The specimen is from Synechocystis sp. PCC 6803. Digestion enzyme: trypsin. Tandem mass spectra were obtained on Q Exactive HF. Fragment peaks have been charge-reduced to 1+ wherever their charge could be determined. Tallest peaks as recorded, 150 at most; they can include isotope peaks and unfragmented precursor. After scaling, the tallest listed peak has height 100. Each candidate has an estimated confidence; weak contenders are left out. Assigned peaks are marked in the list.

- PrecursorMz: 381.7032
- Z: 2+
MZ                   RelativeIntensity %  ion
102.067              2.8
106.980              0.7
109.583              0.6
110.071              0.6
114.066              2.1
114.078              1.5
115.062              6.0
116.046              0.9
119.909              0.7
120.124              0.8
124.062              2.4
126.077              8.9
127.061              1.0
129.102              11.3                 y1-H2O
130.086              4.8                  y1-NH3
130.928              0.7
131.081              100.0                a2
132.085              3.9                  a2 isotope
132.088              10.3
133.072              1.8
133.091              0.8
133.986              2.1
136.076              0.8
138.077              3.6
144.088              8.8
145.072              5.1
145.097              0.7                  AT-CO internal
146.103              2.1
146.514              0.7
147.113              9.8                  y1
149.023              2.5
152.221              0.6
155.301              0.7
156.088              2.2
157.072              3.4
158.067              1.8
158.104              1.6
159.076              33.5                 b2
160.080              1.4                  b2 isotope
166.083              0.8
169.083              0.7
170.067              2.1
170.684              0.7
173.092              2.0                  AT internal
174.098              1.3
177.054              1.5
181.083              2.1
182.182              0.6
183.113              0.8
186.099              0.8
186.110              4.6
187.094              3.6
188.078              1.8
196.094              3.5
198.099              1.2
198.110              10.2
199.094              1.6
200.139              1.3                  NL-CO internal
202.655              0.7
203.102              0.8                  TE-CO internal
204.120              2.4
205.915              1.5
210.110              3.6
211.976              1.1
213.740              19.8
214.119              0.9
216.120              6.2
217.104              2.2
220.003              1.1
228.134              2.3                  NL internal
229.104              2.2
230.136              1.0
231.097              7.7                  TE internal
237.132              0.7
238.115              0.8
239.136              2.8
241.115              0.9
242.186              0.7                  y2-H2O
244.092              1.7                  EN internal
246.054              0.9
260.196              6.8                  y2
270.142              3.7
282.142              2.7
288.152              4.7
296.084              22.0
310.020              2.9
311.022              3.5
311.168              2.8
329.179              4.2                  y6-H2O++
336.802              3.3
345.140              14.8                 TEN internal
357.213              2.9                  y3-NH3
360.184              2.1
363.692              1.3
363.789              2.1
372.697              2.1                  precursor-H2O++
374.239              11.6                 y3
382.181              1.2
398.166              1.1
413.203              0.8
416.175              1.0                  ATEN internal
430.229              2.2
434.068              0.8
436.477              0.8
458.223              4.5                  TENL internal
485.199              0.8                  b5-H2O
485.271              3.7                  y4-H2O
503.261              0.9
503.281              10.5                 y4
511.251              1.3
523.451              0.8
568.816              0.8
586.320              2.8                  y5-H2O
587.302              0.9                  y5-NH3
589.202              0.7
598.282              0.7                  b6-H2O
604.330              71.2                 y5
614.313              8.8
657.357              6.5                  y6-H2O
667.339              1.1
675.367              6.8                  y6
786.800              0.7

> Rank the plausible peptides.
SATENLK
Confidence: 99%

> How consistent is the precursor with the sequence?
The calculated value is m/z 381.7032, and the resulting error is -0.1 ppm.

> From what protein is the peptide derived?
D-fructose 1,6-bisphosphatase class 2/sedoheptulose 1,7-bisphosphatase (slr2094, P73922), residues 150 to 156.